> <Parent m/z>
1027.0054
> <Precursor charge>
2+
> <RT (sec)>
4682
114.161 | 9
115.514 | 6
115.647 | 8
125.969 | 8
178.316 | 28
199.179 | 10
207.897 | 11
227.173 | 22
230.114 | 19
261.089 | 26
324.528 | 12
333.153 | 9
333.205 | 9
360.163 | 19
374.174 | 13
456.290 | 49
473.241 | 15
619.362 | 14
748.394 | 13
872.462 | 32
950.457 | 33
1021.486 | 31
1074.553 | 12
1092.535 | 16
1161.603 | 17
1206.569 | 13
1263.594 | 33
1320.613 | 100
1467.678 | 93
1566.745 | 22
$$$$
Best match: ILMEVFGGNAASDEYPIAR, 0.99
Bond coverage: 12 of 18
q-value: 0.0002
Assignments: 1320.613 = y13, 1467.678 = y14, 456.290 = y4, 1263.594 = y12, 950.457 = y8, 1021.486 = y9, 261.089 = int ME, 227.173 = b2, 1566.745 = y15, 230.114 = int AAS, 1092.535 = y10, 473.241 = int LMEV, 619.362 = y5, 748.394 = y6, 1206.569 = y11, 374.174 = int LME, 199.179 = a2

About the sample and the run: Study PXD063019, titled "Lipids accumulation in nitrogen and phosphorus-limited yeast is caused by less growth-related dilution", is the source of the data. The study covers Yarrowia lipolytica and Rhodotorula toruloides. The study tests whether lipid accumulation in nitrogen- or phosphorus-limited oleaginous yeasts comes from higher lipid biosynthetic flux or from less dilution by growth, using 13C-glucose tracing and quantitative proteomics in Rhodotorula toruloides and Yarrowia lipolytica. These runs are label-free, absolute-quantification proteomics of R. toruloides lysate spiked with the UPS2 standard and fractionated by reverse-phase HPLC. Conditions of this sample: strain: IFO0880; material: cells; method: label-free data-dependent acquisition, Orbitrap Fusion Lumos. Protease: trypsin. Fragmentation type: HCD.